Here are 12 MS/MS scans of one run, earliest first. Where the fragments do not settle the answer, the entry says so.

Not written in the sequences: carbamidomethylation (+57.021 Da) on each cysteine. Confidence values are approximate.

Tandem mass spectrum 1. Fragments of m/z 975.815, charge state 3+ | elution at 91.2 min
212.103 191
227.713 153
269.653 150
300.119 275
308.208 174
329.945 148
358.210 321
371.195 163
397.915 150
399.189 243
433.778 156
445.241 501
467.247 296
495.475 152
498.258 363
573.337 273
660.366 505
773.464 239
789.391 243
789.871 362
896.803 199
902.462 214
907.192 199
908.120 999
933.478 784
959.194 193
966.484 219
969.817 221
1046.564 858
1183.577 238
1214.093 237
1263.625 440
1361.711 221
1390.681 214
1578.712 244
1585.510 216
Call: SDPVVSYRETVSEESNVLCLSKSPNK via the M+1 peak
Match confidence: probable, 90%
Modified residues: only the fixed ones | Elemental formula: C123H202N34O46S | Intensity explained: 63% | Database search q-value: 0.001 | Protein: Elongation factor 2 (Eef2, P58252)
Matched peaks:
- y3, 358.210
- y4, 445.241
- y5, 573.337
- y6, 660.366
- y7, 773.464
- y8, 933.478
- y8++, 467.247
- y9, 1046.564
- y21++, 1214.093
- y22++, 1263.625
- y24++, 1361.711
- b3, 300.119
- b4, 399.189
- b5, 498.258
- b14, 1578.712
- b14++, 789.871
- a4, 371.195
- parent-NH3+++, 969.817
- PN internal, 212.103

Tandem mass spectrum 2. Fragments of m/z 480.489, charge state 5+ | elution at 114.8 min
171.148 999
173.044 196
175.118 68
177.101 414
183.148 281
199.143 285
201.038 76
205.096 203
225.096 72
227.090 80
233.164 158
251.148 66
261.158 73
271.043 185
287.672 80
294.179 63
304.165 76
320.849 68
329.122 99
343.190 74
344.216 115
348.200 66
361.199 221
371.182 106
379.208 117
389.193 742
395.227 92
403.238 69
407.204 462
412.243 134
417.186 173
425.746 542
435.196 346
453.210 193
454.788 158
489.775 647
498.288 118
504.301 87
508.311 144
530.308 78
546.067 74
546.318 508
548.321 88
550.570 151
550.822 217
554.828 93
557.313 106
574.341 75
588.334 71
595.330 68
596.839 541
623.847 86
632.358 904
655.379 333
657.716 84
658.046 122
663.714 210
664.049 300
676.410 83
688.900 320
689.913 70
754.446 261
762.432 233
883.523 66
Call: VVPLHSLKFIATLQYIVGRSR via the M+1 peak
Match confidence: confident, 99%
Modified residues: none | Elemental formula: C112H185N31O27 | Intensity explained: 49% | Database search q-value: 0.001 | Protein: Prolyl endopeptidase (Prep, Q9QUR6)
Matched peaks:
- y1, 175.118
- y5, 574.341
- y5++, 287.672
- y6++, 344.216
- y7++, 425.746
- y8++, 489.775
- y9++, 546.318
- y10++, 596.839
- y11++, 632.358
- y12++, 688.900
- y13++, 762.432
- y17+++, 663.714
- b2, 199.143
- y5-NH3, 557.313
- y11-NH3++, 623.847
- a2, 171.148
- HS internal, 225.096
- FI-CO internal, 233.164
- LH internal, 251.148
- FI internal, 261.158
- PLH internal, 348.200
- PLHSLK internal, 676.410
- y17+++ M+1, 664.049

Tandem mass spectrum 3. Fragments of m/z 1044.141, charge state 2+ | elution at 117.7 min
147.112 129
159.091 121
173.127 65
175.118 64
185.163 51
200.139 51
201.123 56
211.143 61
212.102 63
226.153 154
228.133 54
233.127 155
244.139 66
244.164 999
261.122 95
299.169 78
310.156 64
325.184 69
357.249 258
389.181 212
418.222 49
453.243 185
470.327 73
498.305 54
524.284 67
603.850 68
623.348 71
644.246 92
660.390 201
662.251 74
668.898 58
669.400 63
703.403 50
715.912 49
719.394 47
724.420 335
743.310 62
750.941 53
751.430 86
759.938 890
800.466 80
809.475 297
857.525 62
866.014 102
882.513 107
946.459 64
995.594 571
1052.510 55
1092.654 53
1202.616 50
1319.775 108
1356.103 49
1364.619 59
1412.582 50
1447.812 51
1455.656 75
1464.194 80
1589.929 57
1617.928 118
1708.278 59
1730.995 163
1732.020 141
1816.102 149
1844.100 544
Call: RVTIAQGGVLPNIQAVLLPK
Match confidence: confident, 99%
Modified residues: none | Elemental formula: C95H167N27O25 | Intensity explained: 77% | Peptide ends: one end was not made by the enzyme
Matched peaks:
- y1, 147.112
- y2, 244.164
- y3, 357.249
- y4, 470.327
- b6, 669.400
- b9, 882.513
- b10, 995.594
- b10++, 498.305
- b11, 1092.654
- b12++, 603.850
- b13, 1319.775
- b13++, 660.390
- b14, 1447.812
- b14++, 724.420
- b15++, 759.938
- b16, 1617.928
- b16++, 809.475
- b17, 1730.995
- b17++, 866.014
- b18, 1844.100
- y2-H2O, 226.153
- y17-NH3++, 857.525
- b14-NH3++, 715.912
- b15-H2O++, 750.941
- b15-NH3++, 751.430
- b16-H2O++, 800.466
- a18, 1816.102
- VT-CO internal, 173.127
- NI-CO internal, 200.139
- VT internal, 201.123
- LP internal, 211.143
- PN internal, 212.102
- NI internal, 228.133
- QAV internal, 299.169
- LPN internal, 325.184
- PNIQ internal, 453.243
- PNIQA internal, 524.284
- PNIQAV internal, 623.348

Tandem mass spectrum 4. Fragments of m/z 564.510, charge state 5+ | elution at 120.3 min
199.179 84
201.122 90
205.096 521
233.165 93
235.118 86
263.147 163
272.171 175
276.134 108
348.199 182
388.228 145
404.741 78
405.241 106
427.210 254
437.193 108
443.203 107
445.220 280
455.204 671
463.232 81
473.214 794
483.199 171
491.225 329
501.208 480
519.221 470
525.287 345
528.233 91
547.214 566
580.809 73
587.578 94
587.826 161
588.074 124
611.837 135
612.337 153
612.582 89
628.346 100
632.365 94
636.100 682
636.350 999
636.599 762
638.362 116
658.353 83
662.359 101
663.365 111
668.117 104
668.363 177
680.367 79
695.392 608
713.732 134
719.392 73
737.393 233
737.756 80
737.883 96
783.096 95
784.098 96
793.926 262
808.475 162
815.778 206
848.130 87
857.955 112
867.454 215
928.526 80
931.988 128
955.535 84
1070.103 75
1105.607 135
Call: FGAPPHAGGGIGLERVTMLFLGLHNVR via the M+2 peak
Match confidence: probable, 90%
Modified residues: none | Elemental formula: C128H202N38O32S | Intensity explained: 21% | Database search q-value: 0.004 | Protein: Aspartate--tRNA ligase, cytoplasmic (Dars1, Q922B2)
Matched peaks:
- y3, 388.228
- y4, 525.287
- y4++, 263.147
- y6, 695.392
- y6++, 348.199
- y7, 808.475
- y7++, 404.741
- y8, 955.535
- y20++, 1070.103
- y20+++, 713.732
- y21++, 1105.607
- y22+++, 783.096
- b2, 205.096
- b3, 276.134
- y7++ M+1, 405.241

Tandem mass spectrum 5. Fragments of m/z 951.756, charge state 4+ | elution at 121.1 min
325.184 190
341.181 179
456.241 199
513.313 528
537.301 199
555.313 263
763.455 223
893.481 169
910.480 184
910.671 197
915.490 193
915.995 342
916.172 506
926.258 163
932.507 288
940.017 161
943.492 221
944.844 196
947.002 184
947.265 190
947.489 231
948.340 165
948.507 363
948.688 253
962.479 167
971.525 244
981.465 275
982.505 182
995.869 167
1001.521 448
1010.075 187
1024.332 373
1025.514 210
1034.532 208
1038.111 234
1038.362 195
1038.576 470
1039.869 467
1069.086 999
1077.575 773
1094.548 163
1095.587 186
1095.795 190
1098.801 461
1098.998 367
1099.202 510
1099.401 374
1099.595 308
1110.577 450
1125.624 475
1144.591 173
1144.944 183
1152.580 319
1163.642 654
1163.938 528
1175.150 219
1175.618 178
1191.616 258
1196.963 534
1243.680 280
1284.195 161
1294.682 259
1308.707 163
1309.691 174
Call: TLTGTVIDSGDGVTHVIPVAEGYVIGSCIKHIPIAGR via the M+1 peak
Match confidence: probable, 90%
Modified residues: only the fixed ones | Elemental formula: C168H276N46O52S | Intensity explained: 35% | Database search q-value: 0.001 | Protein: Actin-related protein 3 (Actr3, Q99JY9)
Matched peaks:
- y5, 513.313
- y7, 763.455
- y12, 1308.707
- y20++, 1069.086
- y21++, 1125.624
- y22++, 1175.150
- y23++, 1243.680
- y29+++, 1001.521
- y30+++, 1039.869
- y31+++, 1077.575
- y32+++, 1110.577
- y35+++, 1196.963
- b24++, 1191.616
- b5-H2O, 456.241
- b6-H2O, 555.313
- parent-H2O++++, 947.002
- parent-NH3++++, 947.265

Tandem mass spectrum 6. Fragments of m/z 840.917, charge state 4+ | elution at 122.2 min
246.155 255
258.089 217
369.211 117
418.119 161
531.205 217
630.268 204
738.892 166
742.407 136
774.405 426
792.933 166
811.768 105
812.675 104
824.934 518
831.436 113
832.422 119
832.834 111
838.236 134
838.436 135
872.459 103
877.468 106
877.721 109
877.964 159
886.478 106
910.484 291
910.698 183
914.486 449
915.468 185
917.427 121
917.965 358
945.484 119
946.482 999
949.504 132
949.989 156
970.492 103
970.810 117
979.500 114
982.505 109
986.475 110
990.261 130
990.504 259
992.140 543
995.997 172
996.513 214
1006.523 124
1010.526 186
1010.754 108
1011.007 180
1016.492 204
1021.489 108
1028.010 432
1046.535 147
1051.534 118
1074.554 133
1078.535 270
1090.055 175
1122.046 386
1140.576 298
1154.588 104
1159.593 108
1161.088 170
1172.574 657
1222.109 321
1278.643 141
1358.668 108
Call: LVSSPCCIVTSTYGWTANMERIM(+15.99)KAQALR via the M+1 peak
Match confidence: possible, 60%
Close rivals: LVSSPCCIVTSTYGWTANM(+15.99)ERIMKAQALR via the M+1 peak, unlikely, 30%
The peaks do not settle the modification site.
Protein: Heat shock protein HSP 90-beta (Hsp90ab1, P11499)
Matched peaks for the first candidate:
- y12++, 738.892
- y13++, 774.405
- y14++, 824.934
- y15++, 917.965
- y16++, 946.482
- y17++, 1028.010
- y18++, 1078.535
- y19++, 1122.046
- y20++, 1172.574
- y21++, 1222.109
- y22++, 1278.643
- y23++, 1358.668
- b8, 917.427
- b9, 1016.492
- y13-CH4SO++, 742.407
- y14-CH4SO++, 792.933
- y16-CH4SO++, 914.486
- y18-CH4SO++, 1046.535
- y19-CH4SO++, 1090.055
- y20-CH4SO++, 1140.576
- b4-H2O, 369.211
- PCC internal, 418.119
- PCCI internal, 531.205
- PCCIV internal, 630.268

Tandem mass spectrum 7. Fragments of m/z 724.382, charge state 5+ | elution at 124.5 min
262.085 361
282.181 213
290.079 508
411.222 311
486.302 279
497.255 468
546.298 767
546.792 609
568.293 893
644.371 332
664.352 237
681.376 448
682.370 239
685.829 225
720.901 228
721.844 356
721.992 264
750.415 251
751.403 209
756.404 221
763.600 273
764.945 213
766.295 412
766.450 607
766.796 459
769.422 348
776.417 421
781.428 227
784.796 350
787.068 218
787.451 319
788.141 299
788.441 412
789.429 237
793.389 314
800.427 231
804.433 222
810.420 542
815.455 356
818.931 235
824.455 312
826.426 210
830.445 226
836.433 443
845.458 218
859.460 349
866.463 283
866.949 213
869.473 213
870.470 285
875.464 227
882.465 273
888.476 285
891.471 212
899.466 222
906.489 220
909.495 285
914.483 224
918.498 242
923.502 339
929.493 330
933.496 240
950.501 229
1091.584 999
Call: CEFQDAYVLLSEKKISSVQSIVPALEIANAHR via the M+2 peak
Match confidence: possible, 40%
Close rivals: CEFQDAYVLLSEKKISSVQ(+0.98)SIVPALEIANAHR via the M+1 peak, unlikely, 10%; CEFQ(+0.98)DAYVLLSEKKISSVQSIVPALEIANAHR via the M+1 peak, unlikely, 10%
The 1 Da shift has two readings: isotope or deamidation.
Matched peaks for the first candidate:
- y4, 497.255
- y5, 568.293
- y6, 681.376
- y7, 810.420
- y8, 923.502
- y10, 1091.584
- y10++, 546.298
- b2, 290.079
- y6-NH3, 664.352
- y7-NH3, 793.389
- y14-NH3++, 751.403
- a2, 262.085
- PAL internal, 282.181
- PALE internal, 411.222

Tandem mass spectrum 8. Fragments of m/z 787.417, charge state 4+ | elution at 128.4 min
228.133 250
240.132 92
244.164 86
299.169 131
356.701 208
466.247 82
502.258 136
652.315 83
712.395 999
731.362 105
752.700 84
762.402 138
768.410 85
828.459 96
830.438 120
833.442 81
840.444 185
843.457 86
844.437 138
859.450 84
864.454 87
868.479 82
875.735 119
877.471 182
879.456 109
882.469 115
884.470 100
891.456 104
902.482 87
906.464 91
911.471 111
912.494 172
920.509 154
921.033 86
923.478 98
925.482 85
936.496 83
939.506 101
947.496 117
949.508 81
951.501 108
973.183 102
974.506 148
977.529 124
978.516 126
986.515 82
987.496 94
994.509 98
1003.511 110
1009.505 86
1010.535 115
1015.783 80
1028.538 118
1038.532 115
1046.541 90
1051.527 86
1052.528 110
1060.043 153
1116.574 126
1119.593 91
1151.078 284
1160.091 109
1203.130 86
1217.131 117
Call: NLTQEEM(+15.99)QRMSTRVLLATLSIPITPER via the M+3 peak
Match confidence: possible, 45%
Close rivals: NLTQEEMQRM(+15.99)STRVLLATLSIPITPER via the M+3 peak, possible, 40%
The peaks do not settle the modification site.
Protein: Eukaryotic translation initiation factor 3 subunit A (Eif3a, P23116)
Matched peaks for the first candidate:
- y4, 502.258
- y6, 712.395
- y6++, 356.701
- y26+++, 1010.535
- b2, 228.133
- b17++, 1009.505
- b19++, 1116.574
- b20++, 1160.091
- b25+++, 947.496
- y5-H2O++, 299.169
- b20-H2O++, 1151.078

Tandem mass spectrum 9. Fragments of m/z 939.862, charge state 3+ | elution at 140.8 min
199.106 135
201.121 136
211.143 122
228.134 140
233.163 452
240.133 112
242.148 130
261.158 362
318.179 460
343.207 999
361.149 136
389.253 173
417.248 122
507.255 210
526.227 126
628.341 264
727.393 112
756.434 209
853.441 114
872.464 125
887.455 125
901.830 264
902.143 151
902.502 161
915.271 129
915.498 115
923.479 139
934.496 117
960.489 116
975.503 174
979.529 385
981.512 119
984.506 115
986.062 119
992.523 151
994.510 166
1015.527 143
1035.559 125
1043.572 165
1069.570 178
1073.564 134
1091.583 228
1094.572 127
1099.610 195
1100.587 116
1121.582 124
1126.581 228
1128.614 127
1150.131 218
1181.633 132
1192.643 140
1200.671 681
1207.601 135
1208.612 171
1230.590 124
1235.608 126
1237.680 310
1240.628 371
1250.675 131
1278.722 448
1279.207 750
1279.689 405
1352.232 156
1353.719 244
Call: IFGVTTLDIVRANTFVAELKGLDPAR via the M+1 peak
Match confidence: probable, 90%
Modified residues: none | Elemental formula: C128H210N34O37 | Intensity explained: 39% | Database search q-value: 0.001 | Protein: Malate dehydrogenase, mitochondrial (Mdh2, P08249)
Matched peaks:
- y3, 343.207
- y6, 628.341
- y7, 756.434
- y20++, 1099.610
- y21++, 1150.131
- y22++, 1200.671
- y24++, 1278.722
- y25++, 1352.232
- y25+++, 901.830
- b2, 261.158
- b3, 318.179
- b4, 417.248
- b23++, 1237.680
- a2, 233.163
- a4, 389.253

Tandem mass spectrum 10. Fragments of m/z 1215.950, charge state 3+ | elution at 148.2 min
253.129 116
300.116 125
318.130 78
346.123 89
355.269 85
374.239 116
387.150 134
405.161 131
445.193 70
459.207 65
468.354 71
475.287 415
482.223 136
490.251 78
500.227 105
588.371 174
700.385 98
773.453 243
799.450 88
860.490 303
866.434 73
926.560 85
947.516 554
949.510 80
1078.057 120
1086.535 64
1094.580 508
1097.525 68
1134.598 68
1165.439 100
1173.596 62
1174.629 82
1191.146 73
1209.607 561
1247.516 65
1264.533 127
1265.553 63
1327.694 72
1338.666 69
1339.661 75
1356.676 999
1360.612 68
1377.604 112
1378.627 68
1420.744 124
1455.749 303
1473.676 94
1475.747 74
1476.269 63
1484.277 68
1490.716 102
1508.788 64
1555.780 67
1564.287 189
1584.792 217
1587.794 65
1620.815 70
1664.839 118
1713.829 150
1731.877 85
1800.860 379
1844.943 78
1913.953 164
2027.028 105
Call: TSESLCQNNMVILKLLSEEVFDFSSGQITQVK via the M+1 peak
Match confidence: confident, 99%
Modified residues: only the fixed ones | Elemental formula: C158H258N40O54S2 | Intensity explained: 83% | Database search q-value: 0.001 | Protein: Exportin-1 (Xpo1, Q6P5F9)
Matched peaks:
- y3, 374.239
- y4, 475.287
- y5, 588.371
- y7, 773.453
- y8, 860.490
- y9, 947.516
- y10, 1094.580
- y11, 1209.607
- y12, 1356.676
- y13, 1455.749
- y14, 1584.792
- y15, 1713.829
- y16, 1800.860
- y17, 1913.953
- y18, 2027.028
- y19++, 1078.057
- y20++, 1134.598
- y21++, 1191.146
- y26++, 1484.277
- y27++, 1564.287
- y28++, 1620.815
- b3, 318.130
- b4, 405.161
- b10, 1165.439
- b11, 1264.533
- b12, 1377.604
- b13, 1490.716
- b15, 1731.877
- b15++, 866.434
- b16, 1844.943
- y12-H2O, 1338.666
- y12-NH3, 1339.661
- y26-NH3++, 1475.747
- y27-NH3++, 1555.780
- b3-H2O, 300.116
- b4-H2O, 387.150
- b5-H2O, 500.227
- b11-NH3, 1247.516
- b13-NH3, 1473.676
- b19-H2O++, 1086.535
- SEE internal, 346.123
- ILK internal, 355.269
- SEEV internal, 445.193
- LSEE internal, 459.207
- ILKL internal, 468.354

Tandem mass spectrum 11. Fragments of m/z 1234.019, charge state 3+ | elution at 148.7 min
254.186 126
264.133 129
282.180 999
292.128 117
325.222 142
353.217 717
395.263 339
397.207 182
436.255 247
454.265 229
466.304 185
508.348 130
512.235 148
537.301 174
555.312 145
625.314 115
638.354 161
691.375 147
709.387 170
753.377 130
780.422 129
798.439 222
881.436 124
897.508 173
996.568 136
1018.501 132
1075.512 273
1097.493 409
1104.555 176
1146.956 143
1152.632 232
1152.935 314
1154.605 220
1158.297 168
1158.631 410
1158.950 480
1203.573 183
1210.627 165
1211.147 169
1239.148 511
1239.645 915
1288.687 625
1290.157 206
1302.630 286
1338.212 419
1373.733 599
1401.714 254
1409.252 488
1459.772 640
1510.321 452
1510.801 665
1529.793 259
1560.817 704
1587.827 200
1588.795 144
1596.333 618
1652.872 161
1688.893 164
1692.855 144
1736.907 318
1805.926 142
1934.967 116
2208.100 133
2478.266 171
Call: IIPAIATTTAAVVGLVCLELYKVVQGHQQLDSYK via the M+1 peak
Match confidence: confident, 99%
Modified residues: only the fixed ones | Elemental formula: C168H276N42O49S | Intensity explained: 66% | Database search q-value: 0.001 | Protein: Ubiquitin-like modifier-activating enzyme 1 (Uba1, Q02053)
Matched peaks:
- y3, 397.207
- y4, 512.235
- y5, 625.314
- y6, 753.377
- y7, 881.436
- y8, 1018.501
- y9, 1075.512
- y10, 1203.573
- y11, 1302.630
- y12, 1401.714
- y13, 1529.793
- y14, 1692.855
- y15, 1805.926
- y16, 1934.967
- y18, 2208.100
- y18++, 1104.555
- y20++, 1210.627
- y21++, 1239.148
- y22++, 1288.687
- y23++, 1338.212
- y24++, 1373.733
- y25++, 1409.252
- y26++, 1459.772
- y27++, 1510.321
- y28++, 1560.817
- y29++, 1596.333
- y30++, 1652.872
- y32++, 1736.907
- b4, 395.263
- b5, 508.348
- y29-NH3++, 1587.827
- IPA internal, 282.180
- PAIA internal, 353.217
- PAIAT internal, 454.265
- PAIATT internal, 555.312
- y21++ M+1, 1239.645

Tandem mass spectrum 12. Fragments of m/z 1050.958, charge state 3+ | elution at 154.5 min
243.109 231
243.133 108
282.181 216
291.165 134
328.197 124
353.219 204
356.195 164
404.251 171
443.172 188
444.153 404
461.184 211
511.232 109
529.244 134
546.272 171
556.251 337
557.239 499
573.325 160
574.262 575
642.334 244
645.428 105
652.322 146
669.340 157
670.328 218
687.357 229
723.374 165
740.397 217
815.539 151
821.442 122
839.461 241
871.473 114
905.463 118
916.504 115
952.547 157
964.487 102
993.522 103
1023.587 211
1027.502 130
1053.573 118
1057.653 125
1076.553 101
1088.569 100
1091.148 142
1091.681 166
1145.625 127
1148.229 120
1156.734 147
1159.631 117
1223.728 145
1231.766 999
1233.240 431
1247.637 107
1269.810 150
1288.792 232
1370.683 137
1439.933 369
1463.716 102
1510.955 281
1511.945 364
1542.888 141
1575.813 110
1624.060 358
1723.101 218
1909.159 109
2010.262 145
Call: SMAGNIIPAIATTNAVIAGLIVLEGLKILSGK via the M+2 peak
Match confidence: probable, 90%
Modified residues: none | Elemental formula: C142H250N36O41S | Intensity explained: 57% | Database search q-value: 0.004 | Protein: SUMO-activating enzyme subunit 2 (Uba2, Q9Z1F9)
Matched peaks:
- y3, 291.165
- y4, 404.251
- y6, 645.428
- y8, 815.539
- y10, 1057.653
- y11, 1156.734
- y12, 1269.810
- y14, 1439.933
- y15, 1510.955
- y16, 1624.060
- y17, 1723.101
- y22++, 1091.148
- y25++, 1231.766
- b5, 461.184
- b6, 574.262
- b7, 687.357
- b5-H2O, 443.172
- b5-NH3, 444.153
- b6-H2O, 556.251
- b6-NH3, 557.239
- b7-H2O, 669.340
- b7-NH3, 670.328
- a6, 546.272
- AGN internal, 243.109
- LE internal, 243.133
- IPA internal, 282.181
- PAIA internal, 353.219
- AGNI internal, 356.195

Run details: Derived from Mus musculus. Proximity labeling with TurboID knocked into the endogenous Pdzd8 locus of mouse Neuro2a cells was used to identify proteins near PDZD8 at ER-mitochondria contact sites. Cells were labeled with biotin and biotinylated peptides were enriched and identified by LC-MS/MS. The peptides result from digestion with trypsin. The peptides were measured on Q Exactive.